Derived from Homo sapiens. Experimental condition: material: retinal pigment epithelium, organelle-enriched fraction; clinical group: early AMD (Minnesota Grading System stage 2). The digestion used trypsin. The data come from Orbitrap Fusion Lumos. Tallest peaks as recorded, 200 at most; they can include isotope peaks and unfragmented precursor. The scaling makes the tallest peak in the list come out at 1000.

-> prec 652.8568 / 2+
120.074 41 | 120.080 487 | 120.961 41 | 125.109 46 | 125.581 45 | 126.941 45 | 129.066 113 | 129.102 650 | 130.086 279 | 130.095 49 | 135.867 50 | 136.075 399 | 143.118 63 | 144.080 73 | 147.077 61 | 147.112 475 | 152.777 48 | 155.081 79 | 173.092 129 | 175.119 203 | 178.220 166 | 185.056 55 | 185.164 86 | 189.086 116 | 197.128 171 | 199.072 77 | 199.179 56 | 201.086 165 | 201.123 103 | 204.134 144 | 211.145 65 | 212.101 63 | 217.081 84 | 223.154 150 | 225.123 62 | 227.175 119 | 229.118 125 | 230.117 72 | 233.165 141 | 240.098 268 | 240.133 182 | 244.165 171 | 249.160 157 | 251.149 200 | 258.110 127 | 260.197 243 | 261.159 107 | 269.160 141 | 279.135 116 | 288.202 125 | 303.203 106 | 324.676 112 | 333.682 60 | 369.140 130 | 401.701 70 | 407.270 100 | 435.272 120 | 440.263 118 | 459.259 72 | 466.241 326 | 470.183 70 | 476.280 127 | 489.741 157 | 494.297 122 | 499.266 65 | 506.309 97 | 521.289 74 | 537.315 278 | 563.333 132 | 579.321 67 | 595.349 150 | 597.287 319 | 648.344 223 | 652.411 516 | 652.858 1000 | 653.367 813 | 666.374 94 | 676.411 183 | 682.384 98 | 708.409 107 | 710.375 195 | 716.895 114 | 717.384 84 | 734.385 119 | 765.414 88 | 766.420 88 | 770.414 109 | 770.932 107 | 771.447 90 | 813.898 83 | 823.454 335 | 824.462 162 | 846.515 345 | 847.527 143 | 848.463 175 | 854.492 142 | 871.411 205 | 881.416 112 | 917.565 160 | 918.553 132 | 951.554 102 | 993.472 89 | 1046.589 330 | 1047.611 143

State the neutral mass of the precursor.
Computed: 1303.699 Da. Method: (m/z − 1.00728) × 2.

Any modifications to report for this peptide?
Modified: yes (cyclisation to pyroglutamate on the N-terminus).

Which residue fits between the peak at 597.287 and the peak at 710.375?
Taking the difference yields 113.088, in agreement with leucine or isoleucine (L/I), residue mass 113.084.

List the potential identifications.
(pyro)-QIEKDITSFLK [0.99]

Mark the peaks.
652.86 p 2+, 129.10 y1-H2O, 120.08 imm F, 147.11 y1, 823.45 y7, 597.29 b5, 130.09 y1-NH3, 260.20 y2, 710.38 b6, 197.13 a2, 824.46 y7 iso1, 595.35 y5, 476.28 y8 2+, 494.30 y4, 881.42 b8-NH3, 951.55 y8, 407.27 y3, 225.12 b2
Probable second peptide in the scan: EQEAGLLQFLR [z=2] - 175.12 y1, 258.11 b2, 288.20 y2, 435.27 y3, 563.33 y4, 676.41 y5, 917.57 y8